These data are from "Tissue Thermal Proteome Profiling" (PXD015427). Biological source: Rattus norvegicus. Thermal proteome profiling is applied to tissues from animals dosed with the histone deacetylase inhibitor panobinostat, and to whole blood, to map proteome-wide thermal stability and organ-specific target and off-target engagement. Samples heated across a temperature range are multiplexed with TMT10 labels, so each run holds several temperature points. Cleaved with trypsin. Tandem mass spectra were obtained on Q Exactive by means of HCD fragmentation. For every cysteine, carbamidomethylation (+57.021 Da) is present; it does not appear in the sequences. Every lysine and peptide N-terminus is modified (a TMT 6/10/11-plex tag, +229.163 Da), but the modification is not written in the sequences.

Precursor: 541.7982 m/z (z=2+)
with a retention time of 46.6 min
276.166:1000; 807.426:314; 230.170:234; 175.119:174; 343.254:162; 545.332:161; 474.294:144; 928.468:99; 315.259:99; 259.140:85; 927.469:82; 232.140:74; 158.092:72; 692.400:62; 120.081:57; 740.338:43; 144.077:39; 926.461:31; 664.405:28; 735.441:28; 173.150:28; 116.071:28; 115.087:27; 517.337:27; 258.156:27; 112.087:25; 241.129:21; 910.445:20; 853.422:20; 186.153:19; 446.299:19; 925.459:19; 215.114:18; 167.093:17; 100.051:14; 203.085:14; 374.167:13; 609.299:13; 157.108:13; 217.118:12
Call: LMAFDTR
Estimated confidence: 0.99
Monoisotopic mass: 1081.5793 Da
Matched intensity: 82%
Cleavages seen: 6 of 6
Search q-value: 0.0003
Protein: Guanine nucleotide-binding protein subunit alpha-13 (Gna13, Q6Q7Y5)
Location: 122-128
Organism: Rattus norvegicus
Precursor neutral mass: 1081.582 Da
Stretches of unproven order: none
What each peak is:
Imm-R-NH3 112.087
Imm-F 120.081
y1-H2O 157.108
y1-NH3 158.092
y1 175.119
int(MA) 203.085
whole tag 230.170
y2-H2O 258.156
y2-NH3 259.140
y2 276.166
a1 315.259
b1 343.254
y3-NH3 374.167
a2 446.299
b2 474.294
a3 517.337
b3 545.332
y5 609.299
a4 664.405
b4 692.400
y6 740.338
b5 807.426